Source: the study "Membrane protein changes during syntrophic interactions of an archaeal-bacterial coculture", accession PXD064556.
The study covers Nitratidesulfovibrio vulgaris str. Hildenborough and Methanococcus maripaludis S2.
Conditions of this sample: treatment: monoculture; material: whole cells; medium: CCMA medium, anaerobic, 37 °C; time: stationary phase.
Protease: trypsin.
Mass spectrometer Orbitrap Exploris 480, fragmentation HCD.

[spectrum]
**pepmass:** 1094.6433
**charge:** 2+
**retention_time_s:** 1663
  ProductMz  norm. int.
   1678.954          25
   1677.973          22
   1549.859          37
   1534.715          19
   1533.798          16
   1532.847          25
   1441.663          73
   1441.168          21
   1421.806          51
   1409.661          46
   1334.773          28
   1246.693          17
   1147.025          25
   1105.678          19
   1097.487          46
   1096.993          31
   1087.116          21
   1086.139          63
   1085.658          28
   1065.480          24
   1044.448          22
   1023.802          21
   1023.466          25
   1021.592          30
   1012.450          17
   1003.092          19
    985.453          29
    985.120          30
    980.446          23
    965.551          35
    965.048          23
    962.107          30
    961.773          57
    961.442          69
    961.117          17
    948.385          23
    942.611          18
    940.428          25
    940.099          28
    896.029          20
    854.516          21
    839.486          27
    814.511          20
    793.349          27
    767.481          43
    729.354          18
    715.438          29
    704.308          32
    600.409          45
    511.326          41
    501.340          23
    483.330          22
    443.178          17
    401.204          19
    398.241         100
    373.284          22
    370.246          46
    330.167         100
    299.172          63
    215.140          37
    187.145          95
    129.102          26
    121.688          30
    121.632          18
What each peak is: {"373.284": "y3+", "501.340": "y4+", "600.409": "y5+", "715.438": "y6+", "814.511": "y7+", "942.611": "y8+", "1105.678": "y9+", "1334.773": "y12+", "1421.806": "y13+", "1549.859": "y14+", "1677.973": "y15+", "839.486": "y15++", "896.029": "y16++", "299.172": "b3+", "398.241": "b4+", "511.326": "b5+", "767.481": "b7+", "854.516": "b8+", "1246.693": "b12+", "965.048": "b18++", "1021.592": "b19++", "129.102": "y1-H2O+", "483.330": "y4-H2O+", "1532.847": "y14-NH3+", "370.246": "a4+", "1086.139": "p-NH3++", "965.551": "b18++ iso1"}
Shortlist:
* IANVLKQSGTAYKVDVQLLK | firm
Molecular formula: C99H170N26O29 | Calculated monoisotopic mass: 2187.2627 Da | Error: +4.3 ppm | Share of listed intensity explained: 43% | Bond coverage: 15 of 19 | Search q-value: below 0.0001 | Protein's organism: Methanococcus maripaludis